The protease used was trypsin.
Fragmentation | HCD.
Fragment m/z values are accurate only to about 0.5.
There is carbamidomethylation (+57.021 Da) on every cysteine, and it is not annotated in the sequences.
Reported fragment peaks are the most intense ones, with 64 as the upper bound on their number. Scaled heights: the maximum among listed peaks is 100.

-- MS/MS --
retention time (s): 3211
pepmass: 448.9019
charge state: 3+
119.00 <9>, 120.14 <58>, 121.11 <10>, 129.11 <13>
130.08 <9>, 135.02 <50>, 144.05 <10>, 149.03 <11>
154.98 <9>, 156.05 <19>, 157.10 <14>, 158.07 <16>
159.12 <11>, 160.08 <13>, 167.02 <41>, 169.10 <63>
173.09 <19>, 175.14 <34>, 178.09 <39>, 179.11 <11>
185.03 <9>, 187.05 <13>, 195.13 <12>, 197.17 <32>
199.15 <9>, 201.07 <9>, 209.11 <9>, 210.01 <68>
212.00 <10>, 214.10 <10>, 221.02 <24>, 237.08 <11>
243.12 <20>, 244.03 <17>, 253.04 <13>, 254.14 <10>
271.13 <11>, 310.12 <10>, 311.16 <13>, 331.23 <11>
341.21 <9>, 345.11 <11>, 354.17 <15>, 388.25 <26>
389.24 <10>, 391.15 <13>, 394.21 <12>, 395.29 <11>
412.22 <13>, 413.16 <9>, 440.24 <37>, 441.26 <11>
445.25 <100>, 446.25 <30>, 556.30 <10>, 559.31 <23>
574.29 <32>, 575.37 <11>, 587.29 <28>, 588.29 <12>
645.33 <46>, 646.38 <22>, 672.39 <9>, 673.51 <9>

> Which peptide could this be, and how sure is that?
PVGGEFLAEGGGVR
Chance of being right: 99%

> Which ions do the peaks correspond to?
y1 at 175.14, y3 at 331.23, y4 at 388.25, y5 at 445.25, y6 at 574.29, y7 at 645.33, b2 at 197.17, b4 at 311.16, b5 at 440.24, b6 at 587.29, y1-17 at 158.07, y6-18 at 556.30, a2 at 169.10, a6 at 559.31, Imm-F at 120.14, y4 M+1 at 389.24, b5 M+1 at 441.26, y5 M+1 at 446.25, y6 M+1 at 575.37, b6 M+1 at 588.29, y7 M+1 at 646.38

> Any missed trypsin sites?
Count: 0.